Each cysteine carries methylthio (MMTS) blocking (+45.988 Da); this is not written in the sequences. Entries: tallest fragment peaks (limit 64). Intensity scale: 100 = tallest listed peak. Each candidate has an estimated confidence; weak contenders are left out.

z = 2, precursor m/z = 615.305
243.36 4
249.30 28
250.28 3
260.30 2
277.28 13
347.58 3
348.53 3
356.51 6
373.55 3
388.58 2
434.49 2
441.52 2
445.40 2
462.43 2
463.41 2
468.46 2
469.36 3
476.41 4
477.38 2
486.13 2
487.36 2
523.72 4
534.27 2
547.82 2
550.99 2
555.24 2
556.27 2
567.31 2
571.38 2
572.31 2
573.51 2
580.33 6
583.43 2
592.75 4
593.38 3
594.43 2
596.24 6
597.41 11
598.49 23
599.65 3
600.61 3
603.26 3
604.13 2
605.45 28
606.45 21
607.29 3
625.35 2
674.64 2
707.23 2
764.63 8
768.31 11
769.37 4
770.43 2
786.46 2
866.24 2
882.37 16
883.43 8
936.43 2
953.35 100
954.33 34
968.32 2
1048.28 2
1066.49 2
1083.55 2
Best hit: YIANYEETVK
Posterior probability: 99%
Calculated monoisotopic mass: 1228.5976 Da; Bond coverage: 5 of 9; From protein: NIPSNAP domain-containing protein (BEMITA_LOCUS13263, A0A9P0F708); Residues: 109-118; Observed mass: 1228.595 Da; Order not shown by the fragments: Y1-I2, E7-K10
Peak identities:
243.36 4 ?
249.30 28 a2
250.28 3 ?
260.30 2 ?
277.28 13 b2
347.58 3 ?
348.53 3 ?
356.51 6 ?
373.55 3 ?
388.58 2 ?
434.49 2 ?
441.52 2 ?
445.40 2 b4-NH3
462.43 2 ?
463.41 2 ?
468.46 2 ?
469.36 3 ?
476.41 4 y4
477.38 2 ?
486.13 2 ?
487.36 2 ?
523.72 4 ?
534.27 2 ?
547.82 2 ?
550.99 2 ?
555.24 2 ?
556.27 2 ?
567.31 2 ?
571.38 2 ?
572.31 2 ?
573.51 2 ?
580.33 6 ?
583.43 2 ?
592.75 4 ?
593.38 3 ?
594.43 2 ?
596.24 6 ?
597.41 11 a5
598.49 23 ?
599.65 3 ?
600.61 3 ?
603.26 3 ?
604.13 2 ?
605.45 28 y5
606.45 21 ?
607.29 3 ?
625.35 2 ?
674.64 2 ?
707.23 2 ?
764.63 8 ?
768.31 11 y6
769.37 4 y6 13C
770.43 2 ?
786.46 2 ?
866.24 2 ?
882.37 16 y7
883.43 8 ?
936.43 2 y8-NH3
953.35 100 y8
954.33 34 y8 13C
968.32 2 ?
1048.28 2 ?
1066.49 2 ?
1083.55 2 ?

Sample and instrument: This one is from Bemisia tabaci. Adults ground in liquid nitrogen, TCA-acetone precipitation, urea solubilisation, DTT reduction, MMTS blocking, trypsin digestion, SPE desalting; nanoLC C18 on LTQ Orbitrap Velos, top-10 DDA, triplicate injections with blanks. The sample: material: whole adult insects; medium: cotton seedlings. Proteolytic enzyme: trypsin. Spectrometer: LTQ Orbitrap Velos. Fragment tolerance: 0.5 m/z.